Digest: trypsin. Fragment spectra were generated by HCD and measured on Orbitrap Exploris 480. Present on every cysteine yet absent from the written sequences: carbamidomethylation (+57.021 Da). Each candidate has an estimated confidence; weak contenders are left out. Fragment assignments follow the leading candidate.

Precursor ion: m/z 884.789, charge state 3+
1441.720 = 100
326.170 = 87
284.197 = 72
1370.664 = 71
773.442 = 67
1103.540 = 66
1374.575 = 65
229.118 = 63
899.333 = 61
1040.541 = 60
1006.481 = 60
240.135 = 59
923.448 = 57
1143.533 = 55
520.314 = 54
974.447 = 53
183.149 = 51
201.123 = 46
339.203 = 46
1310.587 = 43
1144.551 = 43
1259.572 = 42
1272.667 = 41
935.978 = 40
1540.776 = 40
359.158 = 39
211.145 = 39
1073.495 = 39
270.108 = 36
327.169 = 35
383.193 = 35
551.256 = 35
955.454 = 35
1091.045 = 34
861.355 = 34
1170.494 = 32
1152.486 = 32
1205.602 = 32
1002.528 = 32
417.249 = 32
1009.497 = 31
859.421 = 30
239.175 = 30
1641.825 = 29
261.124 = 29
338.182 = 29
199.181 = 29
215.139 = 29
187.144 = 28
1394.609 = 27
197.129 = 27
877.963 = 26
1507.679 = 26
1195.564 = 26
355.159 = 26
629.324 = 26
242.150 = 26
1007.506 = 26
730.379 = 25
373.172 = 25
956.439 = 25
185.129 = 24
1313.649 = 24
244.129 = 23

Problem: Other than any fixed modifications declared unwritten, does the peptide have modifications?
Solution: The answer is no.

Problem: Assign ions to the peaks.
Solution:
* 201.123 = a2
* 229.118 = b2
* 244.129 = internal SGV
* 326.170 = internal PLD
* 355.159 = b4-H2O
* 359.158 = internal DSGV
* 373.172 = b4
* 417.249 = y3
* 629.324 = y5
* 730.379 = y6
* 859.421 = y7
* 877.963 = y16++
* 1006.481 = y8
* 1040.541 = y19++
* 1091.045 = y20++
* 1143.533 = y9
* 1313.649 = y11
* 1370.664 = y12
* 1441.720 = y13
* 1540.776 = y14
* 1641.825 = y15

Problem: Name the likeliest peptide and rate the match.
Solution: IDSGVTPLDLTVAGGLHFETPDLER (confidence 0.99)

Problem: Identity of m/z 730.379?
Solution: m/z 730.379: y6, the last 6 residues (TPDLER), charge 1+.

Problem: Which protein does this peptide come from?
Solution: 1-deoxy-D-xylulose 5-phosphate reductoisomerase (dxr, Q1LNF2), residues 283 to 307.